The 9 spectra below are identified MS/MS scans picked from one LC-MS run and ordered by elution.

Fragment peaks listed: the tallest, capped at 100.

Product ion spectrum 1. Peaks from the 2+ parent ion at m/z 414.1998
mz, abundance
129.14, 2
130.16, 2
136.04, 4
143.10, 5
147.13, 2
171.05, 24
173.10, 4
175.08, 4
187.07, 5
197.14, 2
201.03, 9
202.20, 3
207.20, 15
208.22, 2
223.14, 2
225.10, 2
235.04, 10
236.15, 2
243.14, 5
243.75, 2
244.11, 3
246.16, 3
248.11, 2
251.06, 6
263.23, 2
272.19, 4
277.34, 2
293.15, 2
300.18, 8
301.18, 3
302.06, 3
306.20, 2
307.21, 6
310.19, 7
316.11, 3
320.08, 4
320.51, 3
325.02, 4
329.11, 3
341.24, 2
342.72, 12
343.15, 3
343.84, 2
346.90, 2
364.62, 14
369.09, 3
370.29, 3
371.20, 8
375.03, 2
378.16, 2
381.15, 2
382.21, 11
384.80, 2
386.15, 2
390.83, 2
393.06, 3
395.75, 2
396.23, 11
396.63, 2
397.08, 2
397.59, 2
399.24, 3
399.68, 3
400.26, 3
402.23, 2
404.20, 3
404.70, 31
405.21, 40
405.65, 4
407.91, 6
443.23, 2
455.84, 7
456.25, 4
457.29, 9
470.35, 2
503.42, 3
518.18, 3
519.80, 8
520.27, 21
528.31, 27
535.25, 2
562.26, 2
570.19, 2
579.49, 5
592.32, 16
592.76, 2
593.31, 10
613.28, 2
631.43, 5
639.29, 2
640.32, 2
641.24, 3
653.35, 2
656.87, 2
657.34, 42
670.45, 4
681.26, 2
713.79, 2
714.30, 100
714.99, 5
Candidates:
  IGEAM[Oxidation]YK - 0.99
Taxon: Prymnesium parvum
Peaks accounted for: 147.13 [y1], 310.19 [y2], 457.29 [y3], 528.31 [y4], 657.34 [y5], 714.30 [y6], 171.05 [b2], 300.18 [b3], 371.20 [b4], 518.18 [b5], 681.26 [b6], 639.29 [y5-H2O], 143.10 [a2], 272.19 [a3], 405.21 [prec-H2O++], 136.04 [imm(Y)]

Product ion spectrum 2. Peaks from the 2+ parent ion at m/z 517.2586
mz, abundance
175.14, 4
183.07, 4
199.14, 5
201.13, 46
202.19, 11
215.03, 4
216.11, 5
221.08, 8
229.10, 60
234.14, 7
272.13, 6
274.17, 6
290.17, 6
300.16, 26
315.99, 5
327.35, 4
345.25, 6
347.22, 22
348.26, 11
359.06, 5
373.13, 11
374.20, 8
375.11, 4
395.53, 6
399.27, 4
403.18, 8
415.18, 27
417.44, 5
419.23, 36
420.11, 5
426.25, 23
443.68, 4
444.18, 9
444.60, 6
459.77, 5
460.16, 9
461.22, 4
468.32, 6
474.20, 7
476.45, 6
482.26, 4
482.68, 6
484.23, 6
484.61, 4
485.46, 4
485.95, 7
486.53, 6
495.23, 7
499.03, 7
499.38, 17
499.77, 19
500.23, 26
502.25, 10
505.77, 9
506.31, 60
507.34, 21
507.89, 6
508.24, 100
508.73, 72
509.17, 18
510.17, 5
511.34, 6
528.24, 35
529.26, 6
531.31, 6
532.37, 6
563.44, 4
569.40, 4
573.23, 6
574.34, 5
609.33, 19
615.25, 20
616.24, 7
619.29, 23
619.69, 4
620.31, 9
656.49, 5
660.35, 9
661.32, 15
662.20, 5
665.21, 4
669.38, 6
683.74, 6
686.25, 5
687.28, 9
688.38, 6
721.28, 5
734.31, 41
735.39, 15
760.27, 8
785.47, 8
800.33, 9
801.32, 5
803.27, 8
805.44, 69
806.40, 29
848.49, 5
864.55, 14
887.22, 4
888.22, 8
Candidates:
  DLADISGQSK - 0.99
Taxon: Prymnesium parvum
Peaks accounted for: 234.14 [y2], 419.23 [y4], 506.31 [y5], 619.29 [y6], 734.31 [y7], 805.44 [y8], 403.18 [y8++], 229.10 [b2], 300.16 [b3], 415.18 [b4], 528.24 [b5], 615.25 [b6], 800.33 [b8], 216.11 [y2-H2O], 201.13 [a2], 272.13 [a3], 500.23 [a5], 508.24 [prec-H2O++], 420.11 [y4 iso1], 507.34 [y5 iso1], 529.26 [b5 iso1], 616.24 [b6 iso1], 735.39 [y7 iso1], 801.32 [b8 iso1], 806.40 [y8 iso1]

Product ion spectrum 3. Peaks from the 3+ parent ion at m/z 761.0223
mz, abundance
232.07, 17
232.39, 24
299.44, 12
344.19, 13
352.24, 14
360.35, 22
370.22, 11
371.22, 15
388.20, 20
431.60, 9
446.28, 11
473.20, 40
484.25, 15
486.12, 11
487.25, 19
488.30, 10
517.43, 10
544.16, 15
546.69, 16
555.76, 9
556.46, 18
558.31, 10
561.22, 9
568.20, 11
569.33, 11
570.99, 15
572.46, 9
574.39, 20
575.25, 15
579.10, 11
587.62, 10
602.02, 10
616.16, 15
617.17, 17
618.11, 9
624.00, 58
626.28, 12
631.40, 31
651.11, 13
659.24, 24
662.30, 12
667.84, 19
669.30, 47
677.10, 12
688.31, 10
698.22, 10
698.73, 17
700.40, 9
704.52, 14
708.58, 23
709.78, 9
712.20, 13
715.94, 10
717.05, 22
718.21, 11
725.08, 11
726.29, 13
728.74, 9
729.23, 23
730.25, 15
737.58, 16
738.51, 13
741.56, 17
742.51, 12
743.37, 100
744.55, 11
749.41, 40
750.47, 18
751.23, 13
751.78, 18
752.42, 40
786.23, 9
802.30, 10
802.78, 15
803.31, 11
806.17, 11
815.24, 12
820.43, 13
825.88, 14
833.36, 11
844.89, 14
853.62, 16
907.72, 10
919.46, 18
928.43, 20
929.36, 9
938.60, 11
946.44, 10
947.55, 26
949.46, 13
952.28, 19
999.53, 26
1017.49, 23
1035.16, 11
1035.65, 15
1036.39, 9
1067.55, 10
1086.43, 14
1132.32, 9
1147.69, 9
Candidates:
  GASTASTTSSLASGNDNQGTLQGR - 0.90
Taxon: Prymnesium parvum
Peaks accounted for: 232.07 [y2], 360.35 [y3], 473.20 [y4], 574.39 [y5], 631.40 [y6], 624.00 [y12++], 715.94 [y14++], 853.62 [y17++], 947.55 [y19++], 388.20 [b5], 1035.65 [b12], 825.88 [b18++], 370.22 [b5-H2O], 558.31 [b7-H2O], 833.36 [b10-H2O]

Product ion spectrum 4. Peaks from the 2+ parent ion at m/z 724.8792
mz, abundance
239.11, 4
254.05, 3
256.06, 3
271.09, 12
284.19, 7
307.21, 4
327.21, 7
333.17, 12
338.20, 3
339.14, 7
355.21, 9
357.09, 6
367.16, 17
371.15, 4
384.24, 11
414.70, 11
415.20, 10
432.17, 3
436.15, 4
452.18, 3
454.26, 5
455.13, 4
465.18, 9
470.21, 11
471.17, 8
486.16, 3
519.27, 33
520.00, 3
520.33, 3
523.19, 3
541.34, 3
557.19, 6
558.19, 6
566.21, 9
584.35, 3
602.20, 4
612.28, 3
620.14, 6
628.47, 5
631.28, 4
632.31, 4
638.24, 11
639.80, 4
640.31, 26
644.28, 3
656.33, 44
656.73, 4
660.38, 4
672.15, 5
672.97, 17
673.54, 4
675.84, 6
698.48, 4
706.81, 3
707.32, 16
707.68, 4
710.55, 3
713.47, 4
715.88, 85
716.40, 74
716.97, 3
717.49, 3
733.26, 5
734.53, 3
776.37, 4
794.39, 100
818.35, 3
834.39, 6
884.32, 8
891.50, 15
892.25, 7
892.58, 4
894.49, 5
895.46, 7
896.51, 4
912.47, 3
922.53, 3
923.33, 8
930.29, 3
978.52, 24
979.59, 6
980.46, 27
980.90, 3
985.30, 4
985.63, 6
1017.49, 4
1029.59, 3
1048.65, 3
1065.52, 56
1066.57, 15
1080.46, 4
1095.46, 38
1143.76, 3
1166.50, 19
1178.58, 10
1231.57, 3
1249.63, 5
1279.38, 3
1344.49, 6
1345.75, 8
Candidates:
  QAAISSGTTISVDAK - 0.99
Taxon: Prymnesium parvum
Peaks accounted for: 333.17 [y3], 432.17 [y4], 519.27 [y5], 632.31 [y6], 834.39 [y8], 891.50 [y9], 978.52 [y10], 1065.52 [y11], 1178.58 [y12], 1249.63 [y13], 271.09 [b3], 384.24 [b4], 1017.49 [b11], 1231.57 [b13], 415.20 [y4-NH3], 254.05 [b3-NH3], 367.16 [b4-NH3], 454.26 [b5-NH3], 541.34 [b6-NH3], 912.47 [b10-H2O], 715.88 [prec-H2O++], 979.59 [y10 iso1], 1066.57 [y11 iso1]

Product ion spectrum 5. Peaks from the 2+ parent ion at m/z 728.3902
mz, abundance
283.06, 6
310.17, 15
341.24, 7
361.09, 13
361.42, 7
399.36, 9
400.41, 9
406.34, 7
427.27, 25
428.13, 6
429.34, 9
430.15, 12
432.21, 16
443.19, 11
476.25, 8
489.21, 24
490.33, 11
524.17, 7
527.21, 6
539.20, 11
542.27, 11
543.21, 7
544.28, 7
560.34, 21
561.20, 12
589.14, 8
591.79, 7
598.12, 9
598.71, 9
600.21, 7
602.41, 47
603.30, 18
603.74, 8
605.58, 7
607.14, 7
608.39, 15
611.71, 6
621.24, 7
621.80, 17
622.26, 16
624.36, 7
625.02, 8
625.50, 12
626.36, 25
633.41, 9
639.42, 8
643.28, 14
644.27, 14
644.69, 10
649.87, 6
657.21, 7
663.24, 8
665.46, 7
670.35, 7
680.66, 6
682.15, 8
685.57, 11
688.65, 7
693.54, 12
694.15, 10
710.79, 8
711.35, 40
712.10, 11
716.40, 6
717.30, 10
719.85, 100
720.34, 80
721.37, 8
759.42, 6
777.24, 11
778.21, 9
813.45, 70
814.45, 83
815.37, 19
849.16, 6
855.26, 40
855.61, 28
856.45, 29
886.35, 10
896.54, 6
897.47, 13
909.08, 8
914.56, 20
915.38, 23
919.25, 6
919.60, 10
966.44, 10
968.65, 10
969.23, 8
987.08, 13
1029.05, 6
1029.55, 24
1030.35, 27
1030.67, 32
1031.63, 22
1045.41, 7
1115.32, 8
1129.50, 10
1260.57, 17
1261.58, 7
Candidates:
  ITLVDTPGVQAGER - 0.99
Taxon: Prymnesium parvum
Peaks accounted for: 361.09 [y3], 432.21 [y4], 560.34 [y5], 716.40 [y7], 813.45 [y8], 914.56 [y9], 1029.55 [y10], 427.27 [b4], 643.28 [b6], 897.47 [y9-NH3], 310.17 [b3-H2O], 399.36 [a4], 542.27 [b5 or y5-H2O], 719.85 [prec-H2O++], 720.34 [prec-NH3++], 428.13 [b4 iso1]

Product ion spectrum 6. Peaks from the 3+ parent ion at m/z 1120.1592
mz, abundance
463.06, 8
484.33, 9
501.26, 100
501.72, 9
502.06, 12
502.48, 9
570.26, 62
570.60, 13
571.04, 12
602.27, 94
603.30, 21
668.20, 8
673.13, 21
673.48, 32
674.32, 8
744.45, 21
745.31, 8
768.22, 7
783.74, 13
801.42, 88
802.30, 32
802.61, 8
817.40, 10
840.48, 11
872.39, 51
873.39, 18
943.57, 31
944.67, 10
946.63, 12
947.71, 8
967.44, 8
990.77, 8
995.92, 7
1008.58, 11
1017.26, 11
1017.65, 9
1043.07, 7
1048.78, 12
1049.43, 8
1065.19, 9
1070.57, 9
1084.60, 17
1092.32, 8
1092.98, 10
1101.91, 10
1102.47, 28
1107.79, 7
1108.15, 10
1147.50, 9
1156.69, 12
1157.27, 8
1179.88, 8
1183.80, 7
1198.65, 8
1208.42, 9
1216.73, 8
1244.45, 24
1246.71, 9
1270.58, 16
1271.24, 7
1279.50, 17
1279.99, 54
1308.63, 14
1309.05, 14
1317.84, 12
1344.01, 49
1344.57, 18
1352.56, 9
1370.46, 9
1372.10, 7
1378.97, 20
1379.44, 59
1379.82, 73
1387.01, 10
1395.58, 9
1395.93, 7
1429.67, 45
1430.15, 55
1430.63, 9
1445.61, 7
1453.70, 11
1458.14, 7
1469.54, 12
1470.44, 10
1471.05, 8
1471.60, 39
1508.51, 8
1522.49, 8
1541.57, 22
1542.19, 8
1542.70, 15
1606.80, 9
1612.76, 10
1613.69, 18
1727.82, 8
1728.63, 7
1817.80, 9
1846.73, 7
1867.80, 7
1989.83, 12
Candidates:
  ATGDPQPGGGESESSLAADDAQSSEAAAGAATPADAK - 0.90
Taxon: Prymnesium parvum
Peaks accounted for: 501.26 [y5], 602.27 [y6], 673.48 [y7], 744.45 [y8], 801.42 [y9], 872.39 [y10], 943.57 [y11], 1445.61 [y16], 1817.80 [y20], 1395.58 [y31++], 570.26 [b6], 967.44 [b11], 1270.58 [b14], 1541.57 [b17], 1612.76 [b18], 1727.82 [b19], 1065.19 [b23++], 1208.42 [b26++], 1244.45 [b27++], 1279.99 [b28++], 1344.01 [b30++], 1379.44 [b31++], 1429.67 [b32++], 1606.80 [b36++], 1453.70 [b16-NH3], 484.33 [y5-NH3 or b11++], 1317.84 [y15 or y29++], 603.30 [y6 iso1], 674.32 [y7 iso1], 745.31 [y8 iso1], 802.30 [y9 iso1], 873.39 [y10 iso1], 944.67 [y11 iso1], 1728.63 [b19 iso1]

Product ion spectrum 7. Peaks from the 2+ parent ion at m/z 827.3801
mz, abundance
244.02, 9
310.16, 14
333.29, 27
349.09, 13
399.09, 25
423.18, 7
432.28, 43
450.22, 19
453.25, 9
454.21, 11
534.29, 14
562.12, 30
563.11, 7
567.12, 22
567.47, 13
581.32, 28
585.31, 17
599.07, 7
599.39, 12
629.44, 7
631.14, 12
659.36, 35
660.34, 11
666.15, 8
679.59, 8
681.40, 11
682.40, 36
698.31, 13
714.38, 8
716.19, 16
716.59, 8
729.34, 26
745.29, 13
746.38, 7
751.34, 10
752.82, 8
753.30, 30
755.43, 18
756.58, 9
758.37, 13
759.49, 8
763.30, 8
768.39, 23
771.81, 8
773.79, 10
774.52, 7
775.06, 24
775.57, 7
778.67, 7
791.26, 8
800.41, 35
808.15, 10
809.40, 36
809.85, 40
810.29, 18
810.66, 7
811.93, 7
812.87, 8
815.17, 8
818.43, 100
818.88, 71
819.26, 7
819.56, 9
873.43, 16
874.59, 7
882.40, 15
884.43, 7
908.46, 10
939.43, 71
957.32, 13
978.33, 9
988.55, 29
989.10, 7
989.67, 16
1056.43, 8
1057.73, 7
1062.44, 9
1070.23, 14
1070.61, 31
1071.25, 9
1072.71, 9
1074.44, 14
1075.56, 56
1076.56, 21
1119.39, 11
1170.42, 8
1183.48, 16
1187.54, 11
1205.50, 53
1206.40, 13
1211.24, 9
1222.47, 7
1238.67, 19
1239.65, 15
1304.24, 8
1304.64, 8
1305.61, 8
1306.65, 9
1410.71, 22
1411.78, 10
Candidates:
  QDGDYSDDVNIVSVK - 0.99
Taxon: Prymnesium parvum
Peaks accounted for: 333.29 [y3], 432.28 [y4], 659.36 [y6], 758.37 [y7], 873.43 [y8], 988.55 [y9], 1075.56 [y10], 1238.67 [y11], 1410.71 [y13], 244.02 [b2], 666.15 [b6], 1222.47 [b11], 399.09 [b4-NH3], 562.12 [b5-NH3], 763.30 [b7-H2O], 978.33 [b9-NH3], 1205.50 [b11-NH3], 1304.64 [b12-NH3], 818.43 [prec-H2O++], 563.11 [b5-NH3 iso1], 660.34 [y6 iso1], 759.49 [y7 iso1], 874.59 [y8 iso1], 1076.56 [y10 iso1], 1206.40 [b11-NH3 iso1], 1239.65 [y11 iso1], 1411.78 [y13 iso1]

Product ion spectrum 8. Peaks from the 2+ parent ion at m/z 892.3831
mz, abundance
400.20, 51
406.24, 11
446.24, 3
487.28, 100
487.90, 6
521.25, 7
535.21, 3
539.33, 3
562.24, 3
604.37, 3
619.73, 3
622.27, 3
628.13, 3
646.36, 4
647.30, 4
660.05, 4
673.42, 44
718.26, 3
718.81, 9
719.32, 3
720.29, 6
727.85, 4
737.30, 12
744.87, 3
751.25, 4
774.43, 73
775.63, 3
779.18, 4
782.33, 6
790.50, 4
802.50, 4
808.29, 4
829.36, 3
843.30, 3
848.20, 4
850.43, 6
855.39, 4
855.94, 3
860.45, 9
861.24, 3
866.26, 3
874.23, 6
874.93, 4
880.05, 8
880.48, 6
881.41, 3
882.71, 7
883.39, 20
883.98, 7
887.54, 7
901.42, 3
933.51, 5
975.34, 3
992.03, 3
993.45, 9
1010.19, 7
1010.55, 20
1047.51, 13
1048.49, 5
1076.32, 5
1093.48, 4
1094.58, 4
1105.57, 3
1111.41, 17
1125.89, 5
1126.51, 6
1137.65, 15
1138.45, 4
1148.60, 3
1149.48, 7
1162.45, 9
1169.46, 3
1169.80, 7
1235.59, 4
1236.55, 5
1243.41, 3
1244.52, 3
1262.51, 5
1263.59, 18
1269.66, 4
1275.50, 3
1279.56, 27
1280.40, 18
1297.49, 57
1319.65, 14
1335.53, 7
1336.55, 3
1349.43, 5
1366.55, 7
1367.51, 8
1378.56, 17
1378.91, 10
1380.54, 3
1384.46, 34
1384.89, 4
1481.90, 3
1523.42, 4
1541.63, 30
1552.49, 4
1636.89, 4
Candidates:
  NQYDTDC[Carbamidomethyl]ITWSPAGR - 0.99
Taxon: Prymnesium parvum
Peaks accounted for: 400.20 [y4], 487.28 [y5], 673.42 [y6], 774.43 [y7], 887.54 [y8], 1047.51 [y9], 1162.45 [y10], 1263.59 [y11], 1378.56 [y12], 1541.63 [y13], 406.24 [b3], 521.25 [b4], 622.27 [b5], 737.30 [b6], 1010.55 [b8], 1111.41 [b9], 1297.49 [b10], 1384.46 [b11], 719.32 [b6-H2O], 720.29 [b6-NH3], 993.45 [b8-NH3], 1093.48 [b9-H2O], 1279.56 [b10-H2O], 1366.55 [b11-H2O], 1367.51 [b11-NH3], 883.39 [prec-H2O++], 775.63 [y7 iso1], 1048.49 [y9 iso1], 1280.40 [b10-H2O iso1]

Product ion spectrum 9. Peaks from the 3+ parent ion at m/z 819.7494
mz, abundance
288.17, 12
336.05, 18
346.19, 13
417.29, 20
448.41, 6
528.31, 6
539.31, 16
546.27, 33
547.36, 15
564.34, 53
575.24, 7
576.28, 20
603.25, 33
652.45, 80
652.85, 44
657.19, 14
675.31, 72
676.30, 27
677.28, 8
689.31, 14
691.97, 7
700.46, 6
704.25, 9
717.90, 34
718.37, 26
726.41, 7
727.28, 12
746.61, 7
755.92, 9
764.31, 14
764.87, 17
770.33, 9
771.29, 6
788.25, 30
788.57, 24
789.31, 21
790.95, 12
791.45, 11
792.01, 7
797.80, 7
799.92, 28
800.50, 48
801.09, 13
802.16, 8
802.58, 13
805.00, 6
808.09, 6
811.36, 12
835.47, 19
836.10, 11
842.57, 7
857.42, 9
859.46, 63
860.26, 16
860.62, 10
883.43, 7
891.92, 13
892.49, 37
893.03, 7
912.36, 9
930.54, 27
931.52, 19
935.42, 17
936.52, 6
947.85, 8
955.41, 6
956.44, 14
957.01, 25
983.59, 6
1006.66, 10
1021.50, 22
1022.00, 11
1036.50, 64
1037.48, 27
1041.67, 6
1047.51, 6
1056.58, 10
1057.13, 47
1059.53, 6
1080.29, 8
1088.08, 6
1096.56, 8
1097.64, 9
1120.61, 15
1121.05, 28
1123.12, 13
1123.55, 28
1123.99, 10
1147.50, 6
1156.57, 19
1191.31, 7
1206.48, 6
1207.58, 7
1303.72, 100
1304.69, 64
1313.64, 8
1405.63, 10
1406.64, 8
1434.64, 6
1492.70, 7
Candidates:
  LVDQLREELSESQAALEEAQAK - 0.99
Taxon: Prymnesium parvum
Peaks accounted for: 346.19 [y3], 417.29 [y4], 546.27 [y5], 675.31 [y6], 788.25 [y7], 859.46 [y8], 930.54 [y9], 802.58 [y15++], 1123.55 [y20++], 983.59 [b8], 1096.56 [b9], 700.46 [b12++], 764.87 [b13++], 799.92 [b14++], 835.47 [b15++], 891.92 [b16++], 956.44 [b17++], 1021.50 [b18++], 1121.05 [b20++], 1156.57 [b21++], 528.31 [y5-H2O], 564.34 [y11-H2O++], 790.95 [b14-H2O++], 1047.51 [b19-H2O++], 1056.58 [b19++ or y19-H2O++], 547.36 [y5 iso1], 676.30 [y6 iso1], 931.52 [y9 iso1]

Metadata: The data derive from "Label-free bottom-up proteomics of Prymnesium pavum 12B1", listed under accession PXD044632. The sample analysed here came from Prymnesium parvum. Recorded for this sample: strain: 12B1; material: lyophilized cell pellet; extract: tryptic peptides (urea/SDS lysate). The sample was digested using trypsin. Instrument: Orbitrap Fusion, CID. Low-resolution MS/MS; allow 0.5 m/z on fragment masses.